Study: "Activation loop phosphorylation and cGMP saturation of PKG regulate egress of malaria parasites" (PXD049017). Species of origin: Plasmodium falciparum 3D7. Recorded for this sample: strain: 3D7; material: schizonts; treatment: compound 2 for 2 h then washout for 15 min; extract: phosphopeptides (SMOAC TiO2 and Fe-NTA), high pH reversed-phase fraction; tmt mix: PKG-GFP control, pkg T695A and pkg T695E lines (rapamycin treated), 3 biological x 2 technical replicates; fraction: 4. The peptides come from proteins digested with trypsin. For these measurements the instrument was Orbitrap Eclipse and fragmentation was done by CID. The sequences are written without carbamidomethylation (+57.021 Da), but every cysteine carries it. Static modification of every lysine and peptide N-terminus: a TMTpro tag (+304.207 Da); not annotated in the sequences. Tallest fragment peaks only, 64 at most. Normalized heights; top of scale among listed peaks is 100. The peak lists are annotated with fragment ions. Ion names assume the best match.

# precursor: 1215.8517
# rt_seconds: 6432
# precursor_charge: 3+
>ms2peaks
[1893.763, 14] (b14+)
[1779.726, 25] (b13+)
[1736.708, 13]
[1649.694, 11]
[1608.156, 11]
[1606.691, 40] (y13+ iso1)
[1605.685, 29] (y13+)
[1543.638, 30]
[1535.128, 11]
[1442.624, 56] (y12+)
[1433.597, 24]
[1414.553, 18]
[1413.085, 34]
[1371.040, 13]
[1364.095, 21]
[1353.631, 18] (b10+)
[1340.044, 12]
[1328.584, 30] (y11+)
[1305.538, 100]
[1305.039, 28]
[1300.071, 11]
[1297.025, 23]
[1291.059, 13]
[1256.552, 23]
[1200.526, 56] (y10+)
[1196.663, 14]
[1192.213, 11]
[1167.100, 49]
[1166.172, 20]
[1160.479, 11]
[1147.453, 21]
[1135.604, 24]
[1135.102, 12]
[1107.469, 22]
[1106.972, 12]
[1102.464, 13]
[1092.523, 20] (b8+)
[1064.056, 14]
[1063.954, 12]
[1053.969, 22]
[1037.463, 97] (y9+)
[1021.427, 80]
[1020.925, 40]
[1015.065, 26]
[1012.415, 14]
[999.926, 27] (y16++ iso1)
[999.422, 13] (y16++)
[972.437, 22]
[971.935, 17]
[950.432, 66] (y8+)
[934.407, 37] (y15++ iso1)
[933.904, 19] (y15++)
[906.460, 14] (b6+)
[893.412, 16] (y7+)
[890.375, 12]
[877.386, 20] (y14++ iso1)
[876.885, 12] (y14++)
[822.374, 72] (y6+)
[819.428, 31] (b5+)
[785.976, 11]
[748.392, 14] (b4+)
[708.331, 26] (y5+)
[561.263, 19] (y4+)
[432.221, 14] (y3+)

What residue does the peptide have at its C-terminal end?
Residue: arginine (R).

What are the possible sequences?
SQNNASGENFS[+79.9663]QMNFYNQYSGANFEQER
Confidence: secure

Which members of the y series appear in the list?
y3, y4, y5, y6, y7, y8, y9, y10, y11, y12, y13, y14, y15 and y16.

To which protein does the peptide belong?
Inner membrane complex protein 1c, putative (PF3D7_1003600, Q8IK01), residues 220 to 247.

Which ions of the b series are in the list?
b4, b5, b6, b8, b10, b13 and b14.

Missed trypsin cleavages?
No missed cleavages.